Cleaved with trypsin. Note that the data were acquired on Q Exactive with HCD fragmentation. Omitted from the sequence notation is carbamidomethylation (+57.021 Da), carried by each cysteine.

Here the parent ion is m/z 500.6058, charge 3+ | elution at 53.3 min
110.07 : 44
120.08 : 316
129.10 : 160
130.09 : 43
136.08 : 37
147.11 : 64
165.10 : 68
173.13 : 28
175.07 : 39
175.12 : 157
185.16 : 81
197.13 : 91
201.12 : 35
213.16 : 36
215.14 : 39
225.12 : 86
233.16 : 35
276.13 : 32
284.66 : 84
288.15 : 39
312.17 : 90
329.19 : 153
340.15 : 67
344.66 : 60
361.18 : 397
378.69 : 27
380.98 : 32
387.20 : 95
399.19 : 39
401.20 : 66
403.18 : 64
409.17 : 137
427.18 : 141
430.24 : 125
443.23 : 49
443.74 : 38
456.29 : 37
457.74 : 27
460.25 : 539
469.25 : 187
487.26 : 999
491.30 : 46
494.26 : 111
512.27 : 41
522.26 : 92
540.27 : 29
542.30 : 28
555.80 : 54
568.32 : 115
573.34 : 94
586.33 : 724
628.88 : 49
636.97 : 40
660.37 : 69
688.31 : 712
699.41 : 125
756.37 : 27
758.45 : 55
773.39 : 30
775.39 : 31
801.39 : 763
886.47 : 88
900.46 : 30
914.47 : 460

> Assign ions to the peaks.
{"175.12": "y1", "329.19": "y3", "165.10": "y3++", "430.24": "y4", "487.26": "y5", "586.33": "y6", "699.41": "y7", "288.15": "b2", "403.18": "b3", "688.31": "b6", "344.66": "b6++", "801.39": "b7", "401.20": "b7++", "914.47": "b8", "457.74": "b8++", "312.17": "y3-NH3", "469.25": "y5-H2O", "568.32": "y6-H2O", "284.66": "y6-H2O++", "773.39": "a7", "886.47": "a8", "185.16": "internal LV-CO", "213.16": "internal LV"}

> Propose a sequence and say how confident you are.
MRN[Deamidated]GIDILVGTPGR - confident, 98%

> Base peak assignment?
m/z 487.26 is assigned as y5, that is, the last 5 residues (GTPGR), charge 1+.

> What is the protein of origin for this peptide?
Nucleolar RNA helicase 2 (DDX21, Q9NR30), residues 305 to 318.

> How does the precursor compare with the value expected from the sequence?
The calculated m/z comes out at 500.6048, for an error of +2.0 ppm.

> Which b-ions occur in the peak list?
b2, b3, b6, b7 and b8.